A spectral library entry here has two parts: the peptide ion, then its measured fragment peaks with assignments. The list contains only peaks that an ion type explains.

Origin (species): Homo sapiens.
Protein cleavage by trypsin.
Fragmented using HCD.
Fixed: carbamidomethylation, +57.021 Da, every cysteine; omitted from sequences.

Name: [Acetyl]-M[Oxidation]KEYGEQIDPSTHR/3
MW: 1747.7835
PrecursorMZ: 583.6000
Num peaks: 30
101.07 8 immonium Q
102.05 7 immonium E
110.07 24 immonium H
136.08 21 immonium Y
175.12 7 y1
185.09 5 internal-PS
187.07 3 internal-GE
229.12 3 internal-ID
299.16 37 y5^2
318.15 5 b2
356.67 8 y6^2
398.66 9 b6^2
413.22 4 y3
447.19 6 b3
462.69 7 b7^2
468.73 4 y8-NH3^2
500.26 11 y4
579.29 3 y5-H2O
580.29 4 y5-NH3
597.31 100 y5
610.25 4 b4
667.27 3 b5
712.34 36 y6
778.31 5 b6-H2O
796.31 13 b6
825.42 12 y7
860.38 4 b7-CH4SO
906.36 6 b7-H2O
924.37 15 b7
936.45 3 y8-NH3
How sure: 0.99